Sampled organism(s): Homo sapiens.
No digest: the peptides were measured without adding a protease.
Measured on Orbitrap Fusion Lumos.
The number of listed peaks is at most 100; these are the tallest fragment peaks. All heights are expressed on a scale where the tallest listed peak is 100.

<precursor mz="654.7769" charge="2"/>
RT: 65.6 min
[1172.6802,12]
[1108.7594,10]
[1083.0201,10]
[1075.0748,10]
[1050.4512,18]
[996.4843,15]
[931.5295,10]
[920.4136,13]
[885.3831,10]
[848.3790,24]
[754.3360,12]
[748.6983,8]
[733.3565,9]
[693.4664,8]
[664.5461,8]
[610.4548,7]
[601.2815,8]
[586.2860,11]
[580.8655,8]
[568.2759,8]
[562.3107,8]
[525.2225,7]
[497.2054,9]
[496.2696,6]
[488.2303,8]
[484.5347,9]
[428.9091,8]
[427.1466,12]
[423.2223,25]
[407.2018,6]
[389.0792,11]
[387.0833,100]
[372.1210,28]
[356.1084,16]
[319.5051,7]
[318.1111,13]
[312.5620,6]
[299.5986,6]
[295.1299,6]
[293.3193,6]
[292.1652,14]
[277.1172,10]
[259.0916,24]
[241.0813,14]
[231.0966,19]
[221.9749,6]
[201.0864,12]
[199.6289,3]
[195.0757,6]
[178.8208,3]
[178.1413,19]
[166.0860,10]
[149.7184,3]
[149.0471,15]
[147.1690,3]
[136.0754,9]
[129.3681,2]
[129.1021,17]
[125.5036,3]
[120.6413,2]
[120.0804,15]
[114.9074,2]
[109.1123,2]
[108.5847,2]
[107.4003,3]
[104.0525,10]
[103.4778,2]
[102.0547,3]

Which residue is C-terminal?
Phenylalanine [F].

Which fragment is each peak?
{"y(1) +F": 166.0860, "y(2) +E": 295.1299, "y(3) +K": 423.2223, "y(4) +Y": 586.2860, "y(5) +F": 733.3565, "y(6) +D": 848.3790, "y(8) +MA": 1050.4512, "b(2) +EE": 259.0916, "y(2)-H2O": 277.1172, "y(4)-H2O": 568.2759, "b(2)-H2O": 241.0813, "b(3)-H2O": 372.1210, "a(1)": 102.0547, "a(2)": 231.0966, "internal MAD": 318.1111, "internal ADFY": 497.2054, "Imm-M": 104.0525, "Imm-F": 120.0804, "Imm-Y": 136.0754}

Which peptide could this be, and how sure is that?
EEMADFYKEF (prob. 99%)

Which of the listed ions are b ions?
b2.